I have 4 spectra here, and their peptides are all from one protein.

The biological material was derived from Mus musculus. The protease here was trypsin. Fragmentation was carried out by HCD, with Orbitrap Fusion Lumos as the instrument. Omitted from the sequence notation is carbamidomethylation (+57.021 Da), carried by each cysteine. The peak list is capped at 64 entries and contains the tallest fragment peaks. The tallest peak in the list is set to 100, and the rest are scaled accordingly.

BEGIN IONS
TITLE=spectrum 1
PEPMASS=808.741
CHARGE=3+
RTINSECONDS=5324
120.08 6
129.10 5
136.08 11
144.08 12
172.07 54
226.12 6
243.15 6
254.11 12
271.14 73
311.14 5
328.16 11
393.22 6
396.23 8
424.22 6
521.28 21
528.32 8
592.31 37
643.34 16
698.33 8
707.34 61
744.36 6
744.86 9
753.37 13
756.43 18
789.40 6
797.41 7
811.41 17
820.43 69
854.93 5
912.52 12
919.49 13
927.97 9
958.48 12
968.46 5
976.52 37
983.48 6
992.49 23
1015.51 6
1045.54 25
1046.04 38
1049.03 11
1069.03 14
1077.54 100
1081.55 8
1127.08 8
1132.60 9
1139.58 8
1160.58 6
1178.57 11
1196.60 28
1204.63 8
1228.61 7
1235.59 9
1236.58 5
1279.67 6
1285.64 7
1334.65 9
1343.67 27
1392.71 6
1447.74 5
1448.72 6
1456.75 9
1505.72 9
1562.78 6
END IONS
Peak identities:
393.22 y3 +M(ox)VK
521.28 y5 +GA
592.31 y6 +A
707.34 y7 +D
820.43 y8 +L
919.49 y9 +V
976.52 y10 +G
1139.58 y11 +Y
1196.60 y12 +G
1343.67 y13 +F
1456.75 y14 +L
797.41 y15(2+) +H
927.97 y17(2+) +FN
992.49 y18(2+) +E
1049.03 y19(2+) +L
1077.54 y20(2+) +G
1127.08 y21(2+) +V
172.07 b2 +NG
271.14 b3 +V
328.16 b4 +G
968.46 b9
1081.55 b10 +L
1228.61 b11 +F
1285.64 b12 +G
1505.72 b14 +YG
753.37 b14(2+)
129.10 y1-H2O
528.32 y6-CH4SO
643.34 y7-CH4SO
756.43 y8-CH4SO
912.52 y10-CH4SO
1132.60 y12-CH4SO
1279.67 y13-CH4SO
983.48 y18-H2O(2+)
1045.54 y20-CH4SO(2+)
1069.03 y20-NH3(2+)
254.11 b3-NH3
311.14 b4-NH3
424.22 b5-NH3
744.36 b14-H2O(2+)
744.86 b14-NH3(2+)
144.08 a2
243.15 a3
120.08 immonium F
136.08 immonium Y
1046.04 y20-CH4SO(2+) 13C
ID: NGVGLEFNHLFGYGVLDAGAM(ox)VK
Probability correct: 99%
Competing matches: none found

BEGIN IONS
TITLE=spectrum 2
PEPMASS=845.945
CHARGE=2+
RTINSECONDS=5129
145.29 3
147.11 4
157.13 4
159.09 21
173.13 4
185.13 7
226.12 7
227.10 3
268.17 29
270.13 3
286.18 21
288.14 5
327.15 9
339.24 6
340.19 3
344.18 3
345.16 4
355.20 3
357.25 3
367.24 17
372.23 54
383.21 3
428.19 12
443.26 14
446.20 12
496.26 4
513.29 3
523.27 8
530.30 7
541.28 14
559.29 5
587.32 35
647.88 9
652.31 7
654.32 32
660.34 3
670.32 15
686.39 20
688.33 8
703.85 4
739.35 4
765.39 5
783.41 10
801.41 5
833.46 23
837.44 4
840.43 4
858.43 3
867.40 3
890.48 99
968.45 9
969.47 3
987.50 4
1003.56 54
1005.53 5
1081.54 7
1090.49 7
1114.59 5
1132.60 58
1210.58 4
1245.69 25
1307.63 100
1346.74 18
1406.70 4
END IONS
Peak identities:
147.11 y1 +K
372.23 y3 +PQ
443.26 y4 +A
530.30 y5 +S
587.32 y6 +G
686.39 y7 +V
833.46 y8 +F
890.48 y9 +G
1003.56 y10 +L
1132.60 y11 +E
1245.69 y12 +L
1346.74 y13 +T
345.16 b3 +GTW
446.20 b4 +T
559.29 b5 +L
688.33 b6 +E
801.41 b7 +L
858.43 b8 +G
355.20 y3-NH3
1114.59 y11-H2O
327.15 b3-H2O
428.19 b4-H2O
541.28 b5-H2O
670.32 b6-H2O
783.41 b7-H2O
840.43 b8-H2O
987.50 b9-H2O
660.34 a6
837.44 precursor-NH3(2+)
226.12 int(PQ)
270.13 int(TW-H2O)
288.14 int(TW)
344.18 int(TLE)
159.09 immonium W
ID: GTWTLELGFVGSAPQK
Probability correct: 99%
Competing matches: none found
Looks chimeric with: ALTVPELTQQMFDAK, 2+, precursor 846.44. Ions: b2 185.13, b3 286.18, y7 867.40, y8 968.45, y9 1081.54, y10 1210.58, y11 1307.63, y12 1406.70

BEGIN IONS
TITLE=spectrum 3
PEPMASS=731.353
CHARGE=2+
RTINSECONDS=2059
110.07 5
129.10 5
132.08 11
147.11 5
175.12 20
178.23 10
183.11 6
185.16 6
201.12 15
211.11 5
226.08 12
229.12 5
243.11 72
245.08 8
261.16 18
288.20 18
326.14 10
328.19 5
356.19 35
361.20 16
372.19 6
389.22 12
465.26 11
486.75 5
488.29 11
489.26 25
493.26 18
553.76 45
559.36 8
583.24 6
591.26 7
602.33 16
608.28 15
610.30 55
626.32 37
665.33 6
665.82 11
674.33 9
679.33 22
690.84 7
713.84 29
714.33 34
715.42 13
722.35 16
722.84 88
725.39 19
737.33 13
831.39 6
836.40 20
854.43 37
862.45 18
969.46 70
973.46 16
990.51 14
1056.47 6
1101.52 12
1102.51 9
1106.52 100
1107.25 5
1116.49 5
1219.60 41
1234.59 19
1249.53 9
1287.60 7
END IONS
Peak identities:
175.12 y1 +R
361.20 y2 +W
489.26 y3 +Q
626.32 y4 +H
725.39 y5 +V
854.43 y6 +E
969.46 y7 +D
1106.52 y8 +H
553.76 y8(2+)
1219.60 y9 +L
610.30 y9(2+)
674.33 y10(2+) +Q
243.11 b2 +NQ
356.19 b3 +L
493.26 b4 +H
608.28 b5 +D
737.33 b6 +E
836.40 b7 +V
973.46 b8 +H
1101.52 b9 +Q
1287.60 b10 +W
665.33 y10-H2O(2+)
665.82 y10-NH3(2+)
226.08 b2-NH3
591.26 b5-NH3
465.26 a4
722.35 precursor-H2O(2+)
722.84 precursor-NH3(2+)
201.12 int(EV-CO)
211.11 int(EV-H2O)
229.12 int(EV)
245.08 int(DE)
110.07 immonium H
ID: NQLHDEVHQWR
Probability correct: 99%
Competing matches: none found

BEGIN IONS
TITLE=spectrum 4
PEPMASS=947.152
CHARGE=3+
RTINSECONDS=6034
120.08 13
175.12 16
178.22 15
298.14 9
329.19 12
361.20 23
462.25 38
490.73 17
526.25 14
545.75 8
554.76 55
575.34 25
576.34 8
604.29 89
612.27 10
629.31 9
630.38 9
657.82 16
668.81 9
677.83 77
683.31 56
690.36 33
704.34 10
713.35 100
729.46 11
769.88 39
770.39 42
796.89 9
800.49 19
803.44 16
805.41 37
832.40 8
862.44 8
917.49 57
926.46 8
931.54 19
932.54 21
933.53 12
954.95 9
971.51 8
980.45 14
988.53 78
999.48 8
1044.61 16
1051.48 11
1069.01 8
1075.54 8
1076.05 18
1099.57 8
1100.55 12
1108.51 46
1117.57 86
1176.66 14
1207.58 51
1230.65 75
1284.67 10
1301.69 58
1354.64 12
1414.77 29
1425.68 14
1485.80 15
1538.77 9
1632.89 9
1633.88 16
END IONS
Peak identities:
175.12 y1 +R
361.20 y2 +W
462.25 y3 +T
690.36 y5 +DL
803.44 y6 +L
917.49 y7 +N
988.53 y8 +A
1117.57 y9 +E
1230.65 y10 +L
1301.69 y11 +A
1414.77 y12 +L
1485.80 y13 +A
1632.89 y14 +F
612.27 b7
683.31 b8 +A
980.45 b11 +PEA
490.73 b11(2+)
1051.48 b12 +A
526.25 b12(2+)
1108.51 b13 +G
554.76 b13(2+)
1207.58 b14 +V
604.29 b14(2+)
1354.64 b15 +F
677.83 b15(2+)
1425.68 b16 +A
713.35 b16(2+)
1538.77 b17 +L
769.88 b17(2+)
805.41 b18(2+) +A
926.46 b20(2+) +LE
1075.54 b23(2+) +ANL
971.51 y8-NH3
1100.55 y9-NH3
1284.67 y11-NH3
545.75 b13-H2O(2+)
668.81 b15-H2O(2+)
704.34 b16-H2O(2+)
298.14 int(APE)
120.08 immonium F
770.39 b17(2+) 13C
1633.88 y14 13C
ID: HSGTSAAAPEAAGVFALALEANLDLTWR
Probability correct: 99%
Competing matches: none found
Looks chimeric with: SYATGIQAQGGTNINDAMLMAVQLLEK, 3+, precursor 946.48. Ions: y6 729.46, y7 800.49, y8 931.54, y9 1044.61

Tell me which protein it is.
Neuroendocrine convertase 2 (Pcsk2, P21661).

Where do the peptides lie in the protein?
HSGTSAAAPEAAGVFALALEANLDLTWR (379-406), NQLHDEVHQWR (419-429), NGVGLEFNHLFGYGVLDAGAMVK (431-453), GTWTLELGFVGSAPQK (565-580).

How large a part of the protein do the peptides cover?
A total of 78 of 637 residues (12%).